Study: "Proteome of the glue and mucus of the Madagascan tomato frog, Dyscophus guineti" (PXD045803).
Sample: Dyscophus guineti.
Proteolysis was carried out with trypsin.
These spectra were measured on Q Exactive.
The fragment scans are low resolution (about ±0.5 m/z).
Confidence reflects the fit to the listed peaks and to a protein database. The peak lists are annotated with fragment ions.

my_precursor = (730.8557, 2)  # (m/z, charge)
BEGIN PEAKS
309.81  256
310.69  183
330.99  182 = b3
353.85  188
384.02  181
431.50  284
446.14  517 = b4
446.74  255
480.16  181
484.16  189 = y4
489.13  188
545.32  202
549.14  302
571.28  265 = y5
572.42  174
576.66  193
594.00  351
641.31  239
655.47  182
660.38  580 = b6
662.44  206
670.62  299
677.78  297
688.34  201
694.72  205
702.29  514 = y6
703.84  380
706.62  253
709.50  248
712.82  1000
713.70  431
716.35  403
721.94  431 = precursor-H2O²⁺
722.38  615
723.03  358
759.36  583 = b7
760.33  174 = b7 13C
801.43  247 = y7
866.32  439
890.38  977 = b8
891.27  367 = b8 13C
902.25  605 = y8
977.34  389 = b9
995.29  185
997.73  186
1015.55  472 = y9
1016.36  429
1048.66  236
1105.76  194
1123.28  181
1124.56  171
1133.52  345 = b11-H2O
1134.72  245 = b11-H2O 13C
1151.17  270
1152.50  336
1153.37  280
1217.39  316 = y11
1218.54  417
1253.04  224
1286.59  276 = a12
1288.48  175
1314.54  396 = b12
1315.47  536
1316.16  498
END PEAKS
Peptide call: SRSDITVMSSSYK - high, 99%
Elemental formula: C60H101N17O23S | Calculated monoisotopic mass: 1459.6977 Da | Precursor error: -0.6 ppm | Share of listed intensity explained: 38% | Cleavages seen: 9 of 12 | Stretches of unproven order: S1-R2, S10-Y12